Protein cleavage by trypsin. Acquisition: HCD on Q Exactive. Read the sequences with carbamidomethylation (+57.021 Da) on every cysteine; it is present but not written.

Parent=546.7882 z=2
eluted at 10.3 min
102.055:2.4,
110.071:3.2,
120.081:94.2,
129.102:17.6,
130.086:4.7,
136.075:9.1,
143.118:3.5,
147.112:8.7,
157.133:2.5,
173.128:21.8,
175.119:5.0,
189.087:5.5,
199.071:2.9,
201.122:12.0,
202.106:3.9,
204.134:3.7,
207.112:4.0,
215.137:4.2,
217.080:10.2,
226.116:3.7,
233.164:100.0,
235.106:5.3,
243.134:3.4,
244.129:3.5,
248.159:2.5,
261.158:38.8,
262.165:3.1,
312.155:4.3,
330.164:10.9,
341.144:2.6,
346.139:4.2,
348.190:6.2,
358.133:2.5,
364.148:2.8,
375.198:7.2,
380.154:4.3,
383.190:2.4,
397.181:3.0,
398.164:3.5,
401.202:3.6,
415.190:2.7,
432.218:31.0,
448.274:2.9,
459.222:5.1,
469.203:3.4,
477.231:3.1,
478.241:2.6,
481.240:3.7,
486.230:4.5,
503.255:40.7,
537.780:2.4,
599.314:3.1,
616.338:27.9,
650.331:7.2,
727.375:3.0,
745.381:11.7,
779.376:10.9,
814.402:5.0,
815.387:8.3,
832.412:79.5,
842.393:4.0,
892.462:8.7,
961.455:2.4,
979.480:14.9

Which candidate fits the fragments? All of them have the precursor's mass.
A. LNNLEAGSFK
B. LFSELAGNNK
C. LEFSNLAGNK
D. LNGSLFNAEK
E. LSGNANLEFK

The answer is B, LFSELAGNNK. Number of matched b and y ions: 2 for A, 11 for B, 7 for C, 2 for D and 4 for E.

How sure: 0.99
Annotation: 147.11: y1, 375.20: y3, 432.22: y4, 503.26: y5, 616.34: y6, 745.38: y7, 979.48: y9, 261.16: b2, 348.19: b3, 477.23: b4, 832.41: b8, 129.10: y1-H2O, 130.09: y1-NH3, 244.13: y2-NH3, 415.19: y4-NH3, 486.23: y5-NH3, 599.31: y6-NH3, 727.38: y7-H2O, 481.24: y9-H2O++, 459.22: b4-H2O, 814.40: b8-H2O, 815.39: b8-NH3, 233.16: a2, 537.78: precursor-H2O++, 189.09: int SE-CO, 199.07: int SE-H2O, 207.11: int FS-CO, 215.14: int EL-CO, 217.08: int SE, 235.11: int FS, 243.13: int EL, 312.16: int SEL-H2O, 330.16: int SEL, 346.14: int FSE-H2O, 364.15: int FSE, 401.20: int SELA, 102.06: Imm-E, 120.08: Imm-F